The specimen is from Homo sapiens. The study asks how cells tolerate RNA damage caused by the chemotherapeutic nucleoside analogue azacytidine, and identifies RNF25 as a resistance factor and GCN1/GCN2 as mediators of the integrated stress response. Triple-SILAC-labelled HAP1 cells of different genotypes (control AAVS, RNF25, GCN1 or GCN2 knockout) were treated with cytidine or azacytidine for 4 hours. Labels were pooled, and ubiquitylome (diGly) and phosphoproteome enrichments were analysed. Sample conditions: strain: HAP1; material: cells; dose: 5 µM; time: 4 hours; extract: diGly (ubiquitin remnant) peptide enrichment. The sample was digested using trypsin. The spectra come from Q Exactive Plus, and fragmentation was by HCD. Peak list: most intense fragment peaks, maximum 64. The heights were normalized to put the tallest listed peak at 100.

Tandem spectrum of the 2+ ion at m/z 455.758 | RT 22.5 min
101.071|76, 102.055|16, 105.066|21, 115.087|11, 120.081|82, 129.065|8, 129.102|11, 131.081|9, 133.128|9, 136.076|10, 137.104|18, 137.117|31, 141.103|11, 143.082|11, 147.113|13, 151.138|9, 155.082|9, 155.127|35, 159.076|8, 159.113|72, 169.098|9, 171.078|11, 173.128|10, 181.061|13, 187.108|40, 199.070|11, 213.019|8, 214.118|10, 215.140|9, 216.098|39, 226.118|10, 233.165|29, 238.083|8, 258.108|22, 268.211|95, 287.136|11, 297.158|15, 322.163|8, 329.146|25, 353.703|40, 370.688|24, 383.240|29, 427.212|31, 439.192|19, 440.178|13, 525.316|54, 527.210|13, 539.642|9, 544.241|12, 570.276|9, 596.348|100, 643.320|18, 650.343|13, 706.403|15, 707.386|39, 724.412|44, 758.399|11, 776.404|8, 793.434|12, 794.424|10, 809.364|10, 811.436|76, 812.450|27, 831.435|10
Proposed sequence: VSQAAADLK(+8), almost certain, 99%
Modifications: a heavy SILAC label on K9 | Molecular formula: C32[13C]6H67N9[15N]2O14 | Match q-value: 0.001 | Measured neutral mass: 909.501 Da
Ion assignments: 101.071 Q immonium, 115.087 internal AA-CO, 137.117 y1-H2O+, 143.082 internal AA, 155.127 y1+, 159.113 a2+, 169.098 b2-H2O+, 187.108 b2+, 214.118 internal AAA, 216.098 internal SQ, 258.108 internal AAD, 268.211 y2+, 287.136 internal SQA, 297.158 b3-H2O+, 329.146 internal AAAD, 353.703 y7-H2O++, 383.240 y3+, 525.316 y5+, 596.348 y6+, 706.403 y7-H2O+, 707.386 y7-NH3+, 724.412 y7+, 793.434 y8-H2O+, 794.424 y8-NH3+, 811.436 y8+